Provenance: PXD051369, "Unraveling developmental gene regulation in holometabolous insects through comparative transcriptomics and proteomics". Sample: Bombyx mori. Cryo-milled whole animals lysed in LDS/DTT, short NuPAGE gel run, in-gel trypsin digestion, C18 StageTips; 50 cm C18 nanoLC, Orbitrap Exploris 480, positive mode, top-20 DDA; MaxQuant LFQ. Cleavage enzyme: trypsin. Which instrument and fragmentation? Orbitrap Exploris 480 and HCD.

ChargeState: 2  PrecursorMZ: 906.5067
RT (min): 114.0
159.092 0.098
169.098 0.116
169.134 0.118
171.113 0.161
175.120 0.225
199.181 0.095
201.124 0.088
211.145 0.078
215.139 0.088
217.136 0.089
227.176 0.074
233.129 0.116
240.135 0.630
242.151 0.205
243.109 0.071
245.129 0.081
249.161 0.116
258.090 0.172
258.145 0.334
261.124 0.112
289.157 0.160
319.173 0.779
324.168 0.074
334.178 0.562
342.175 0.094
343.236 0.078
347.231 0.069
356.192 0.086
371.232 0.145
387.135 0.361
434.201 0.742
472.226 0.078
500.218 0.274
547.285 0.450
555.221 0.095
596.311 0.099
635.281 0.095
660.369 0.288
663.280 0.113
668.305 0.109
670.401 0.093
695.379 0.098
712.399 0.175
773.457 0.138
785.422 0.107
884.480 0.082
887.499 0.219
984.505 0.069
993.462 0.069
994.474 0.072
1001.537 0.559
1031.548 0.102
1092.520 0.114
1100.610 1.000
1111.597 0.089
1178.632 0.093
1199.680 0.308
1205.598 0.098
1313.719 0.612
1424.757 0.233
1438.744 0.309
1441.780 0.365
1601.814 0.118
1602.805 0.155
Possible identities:
  GSIIQNVVNNLIIDGSR (0.99)
Modified residues: none; Theoretical neutral mass: 1810.9901 Da; Mass error: +4.8 ppm; Share of listed intensity explained: 62%; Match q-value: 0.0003; Protein's organism: Bombyx mori; Neutral mass: 1810.999 Da; Residues the ladder does not order: G1-I3, G15-S16
Annotation: 175.120 y1 | 319.173 y3 | 434.201 y4 | 547.285 y5 | 660.369 y6 | 773.457 y7 | 887.499 y8 | 1001.537 y9 | 1100.610 y10 | 1199.680 y11 | 1313.719 y12 | 1441.780 y13 | 258.145 b3 | 371.232 b4 | 712.399 b7 | 984.505 y9-NH3 | 1424.757 y13-NH3 | 240.135 b3-H2O | 596.311 b6-NH3 | 695.379 b7-NH3 | 343.236 a4 | 199.181 internal II-CO | 201.124 internal SI | 227.176 internal II | 242.151 internal IQ | 243.109 internal QN | 356.192 internal IQN
Likely interfering peptide: GLYLPAPYEIYPYFFVDSHVISK/3 at m/z 906.80, with 171.113 b2 | 334.178 b3 | 347.231 y3 | 785.422 y7 | 884.480 y8 | 1031.548 y9 | 1438.744 y12 | 1601.814 y13